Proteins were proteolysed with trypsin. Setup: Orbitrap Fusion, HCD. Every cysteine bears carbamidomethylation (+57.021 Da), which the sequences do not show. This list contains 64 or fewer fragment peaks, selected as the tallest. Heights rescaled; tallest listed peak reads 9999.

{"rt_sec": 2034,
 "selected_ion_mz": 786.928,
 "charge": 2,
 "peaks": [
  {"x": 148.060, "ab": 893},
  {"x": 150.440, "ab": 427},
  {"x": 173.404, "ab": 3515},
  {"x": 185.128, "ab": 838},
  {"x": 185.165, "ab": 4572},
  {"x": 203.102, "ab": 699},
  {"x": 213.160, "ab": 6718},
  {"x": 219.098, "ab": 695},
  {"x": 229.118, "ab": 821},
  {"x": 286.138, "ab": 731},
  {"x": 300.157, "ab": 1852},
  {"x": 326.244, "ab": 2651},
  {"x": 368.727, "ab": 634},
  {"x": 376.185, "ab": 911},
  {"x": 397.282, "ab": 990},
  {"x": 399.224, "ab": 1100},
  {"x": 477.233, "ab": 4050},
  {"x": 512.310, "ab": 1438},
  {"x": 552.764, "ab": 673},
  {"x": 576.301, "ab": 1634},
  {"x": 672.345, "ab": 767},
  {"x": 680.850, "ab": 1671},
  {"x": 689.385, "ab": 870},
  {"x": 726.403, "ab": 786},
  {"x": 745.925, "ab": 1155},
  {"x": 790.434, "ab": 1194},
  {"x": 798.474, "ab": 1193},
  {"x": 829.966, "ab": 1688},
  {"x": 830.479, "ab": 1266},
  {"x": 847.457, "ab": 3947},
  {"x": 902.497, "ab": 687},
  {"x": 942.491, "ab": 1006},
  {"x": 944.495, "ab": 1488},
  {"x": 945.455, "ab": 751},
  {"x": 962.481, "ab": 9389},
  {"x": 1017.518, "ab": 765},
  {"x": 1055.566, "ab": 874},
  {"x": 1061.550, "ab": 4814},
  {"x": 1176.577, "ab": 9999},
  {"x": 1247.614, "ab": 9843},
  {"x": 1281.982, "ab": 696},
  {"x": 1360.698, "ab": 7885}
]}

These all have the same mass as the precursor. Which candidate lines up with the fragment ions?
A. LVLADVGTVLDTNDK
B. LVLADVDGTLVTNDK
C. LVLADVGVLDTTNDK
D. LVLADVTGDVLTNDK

Which one? B, LVLADVDGTLVTNDK.

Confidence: confident
Fragment assignments:
- internal LA, 185.128
- a2, 185.165
- b2, 213.160
- internal ADV, 286.138
- internal LAD, 300.157
- b3, 326.244
- y3, 376.185
- b4, 397.282
- internal VLAD, 399.224
- y4, 477.233
- b5, 512.310
- y5, 576.301
- y13 2+, 680.850
- y6, 689.385
- b7, 726.403
- y7, 790.434
- y8, 847.457
- y9-NH3, 945.455
- y9, 962.481
- y10, 1061.550
- y11, 1176.577
- y12, 1247.614
- y13, 1360.698